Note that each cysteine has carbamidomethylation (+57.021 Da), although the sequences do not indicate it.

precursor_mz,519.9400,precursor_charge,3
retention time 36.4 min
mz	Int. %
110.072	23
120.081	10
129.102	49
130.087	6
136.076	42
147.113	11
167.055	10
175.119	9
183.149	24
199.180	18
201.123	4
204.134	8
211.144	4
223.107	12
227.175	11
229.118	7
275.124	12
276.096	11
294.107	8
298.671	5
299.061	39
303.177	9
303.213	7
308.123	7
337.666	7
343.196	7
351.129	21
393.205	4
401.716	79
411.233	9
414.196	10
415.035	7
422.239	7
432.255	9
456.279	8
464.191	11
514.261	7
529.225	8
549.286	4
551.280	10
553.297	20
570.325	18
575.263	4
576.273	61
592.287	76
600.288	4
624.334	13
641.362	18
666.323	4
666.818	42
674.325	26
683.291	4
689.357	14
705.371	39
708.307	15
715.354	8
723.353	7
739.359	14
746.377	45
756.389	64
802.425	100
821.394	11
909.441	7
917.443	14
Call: KVDLNADPLCERK
Probability correct: 99%
Competing matches: none found
Error: +0.1 ppm; Matched intensity: 51%; Backbone bonds with an ion: 11 of 12; Taxon: Homo sapiens
Peak labels: 147.113: y1+, 303.213: y2+, 432.255: y3+, 592.287: y4+, 705.371: y5+, 802.425: y6+, 401.716: y6++, 917.443: y7+, 715.354: y12++, 343.196: b3+, 456.279: b4+, 570.325: b5+, 641.362: b6+, 756.389: b7+, 129.102: y1-H2O+, 130.087: y1-NH3+, 575.263: y4-NH3+, 393.205: y6-NH3++, 211.144: b2-NH3+, 553.297: b5-NH3+, 624.334: b6-NH3+, 739.359: b7-NH3+, 514.261: prec-NH3+++, 201.123: int DL-CO, 229.118: int DL, 414.196: int DLNA

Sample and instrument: In terms of species, the sample is from Homo sapiens. Conditions of this sample: strain: U2OS; treatment: untreated; time: 0 h; extract: His10-SUMO-2 conjugate purification (denaturing). Digestion protease: trypsin. Fragmentation method: HCD.